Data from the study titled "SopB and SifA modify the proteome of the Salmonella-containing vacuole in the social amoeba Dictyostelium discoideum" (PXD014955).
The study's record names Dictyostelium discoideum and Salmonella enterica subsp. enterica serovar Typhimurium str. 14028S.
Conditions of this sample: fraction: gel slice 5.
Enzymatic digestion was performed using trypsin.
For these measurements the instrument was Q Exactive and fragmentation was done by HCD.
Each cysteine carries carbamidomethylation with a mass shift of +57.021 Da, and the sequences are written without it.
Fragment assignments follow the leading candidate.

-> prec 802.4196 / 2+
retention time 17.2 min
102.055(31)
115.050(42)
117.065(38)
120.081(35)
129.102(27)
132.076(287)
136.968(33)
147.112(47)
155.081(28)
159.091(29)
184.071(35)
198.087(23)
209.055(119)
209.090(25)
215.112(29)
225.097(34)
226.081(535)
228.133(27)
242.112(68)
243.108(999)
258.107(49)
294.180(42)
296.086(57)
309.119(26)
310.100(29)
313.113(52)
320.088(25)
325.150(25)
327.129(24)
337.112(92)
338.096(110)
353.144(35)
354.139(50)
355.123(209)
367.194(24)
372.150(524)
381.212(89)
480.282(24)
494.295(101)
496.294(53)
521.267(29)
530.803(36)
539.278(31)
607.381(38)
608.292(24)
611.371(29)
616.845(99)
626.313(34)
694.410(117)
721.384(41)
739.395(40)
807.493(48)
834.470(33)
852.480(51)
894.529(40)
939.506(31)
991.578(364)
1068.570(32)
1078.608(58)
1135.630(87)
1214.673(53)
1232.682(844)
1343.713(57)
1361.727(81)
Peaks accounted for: 102.055 [imm E], 120.081 [imm F], 129.102 [y1-H2O], 147.112 [y1], 155.081 [PG internal], 215.112 [a2], 225.097 [b2-H2O], 226.081 [b2-NH3], 242.112 [PGS internal], 243.108 [b2], 258.107 [QE internal], 294.180 [y2], 354.139 [b3-H2O], 355.123 [b3-NH3], 372.150 [b3], 381.212 [y3], 494.295 [y4], 496.294 [y9^2+], 530.803 [y10-H2O^2+], 539.278 [PGSPSL internal], 607.381 [y5], 611.371 [PSLSIL internal], 616.845 [y12^2+], 694.410 [y6], 807.493 [y7], 894.529 [y8], 991.578 [y9], 1078.608 [y10], 1135.630 [y11], 1214.673 [y12-H2O], 1232.682 [y12], 1343.713 [y13-H2O], 1361.727 [y13]
Best candidate: NQEPGSPSLSILSFK
Confidence: secure
Precursor mass error: -0.4 ppm; Explained intensity: 77%; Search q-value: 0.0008; Source protein: 4-aminobutyrate aminotransferase (gabT, Q55FI1); Protein positions: 196-210; Neutral mass: 1602.825 Da; Residues whose order the peaks leave open: N1-Q2